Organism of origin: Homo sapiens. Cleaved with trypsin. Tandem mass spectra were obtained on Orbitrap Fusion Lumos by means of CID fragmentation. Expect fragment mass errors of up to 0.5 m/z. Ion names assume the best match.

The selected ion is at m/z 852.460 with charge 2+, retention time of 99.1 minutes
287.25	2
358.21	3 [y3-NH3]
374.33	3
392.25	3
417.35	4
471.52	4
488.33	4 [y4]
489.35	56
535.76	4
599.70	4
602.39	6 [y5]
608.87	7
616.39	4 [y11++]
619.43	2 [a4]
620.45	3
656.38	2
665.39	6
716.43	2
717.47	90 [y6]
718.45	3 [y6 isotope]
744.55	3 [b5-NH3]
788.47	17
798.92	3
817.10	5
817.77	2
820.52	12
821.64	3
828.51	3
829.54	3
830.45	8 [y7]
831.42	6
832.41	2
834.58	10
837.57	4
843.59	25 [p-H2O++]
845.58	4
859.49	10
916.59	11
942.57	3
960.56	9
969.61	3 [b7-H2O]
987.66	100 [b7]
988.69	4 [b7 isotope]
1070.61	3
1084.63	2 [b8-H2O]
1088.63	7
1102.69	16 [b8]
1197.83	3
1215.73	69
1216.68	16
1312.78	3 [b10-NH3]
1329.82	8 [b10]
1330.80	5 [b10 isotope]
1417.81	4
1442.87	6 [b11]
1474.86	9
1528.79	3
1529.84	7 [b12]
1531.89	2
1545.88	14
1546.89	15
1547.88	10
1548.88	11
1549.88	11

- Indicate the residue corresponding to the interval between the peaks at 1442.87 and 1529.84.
  Gap 86.97: serine (S), residue mass 87.03.

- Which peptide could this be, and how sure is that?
  (+229.16)-ENSSNILDNLLSR (confident, 99%)

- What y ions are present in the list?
  y4, y5, y6, y7 and y11.

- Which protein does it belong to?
  Atrial natriuretic peptide receptor 1 (NPR1, P16066), residues 807 to 819.

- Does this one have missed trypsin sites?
  Zero missed sites.

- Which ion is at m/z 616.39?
  The ion observed at m/z 616.39 is y11++. It represents the last 11 residues (SSNILDNLLSR), charge 2+.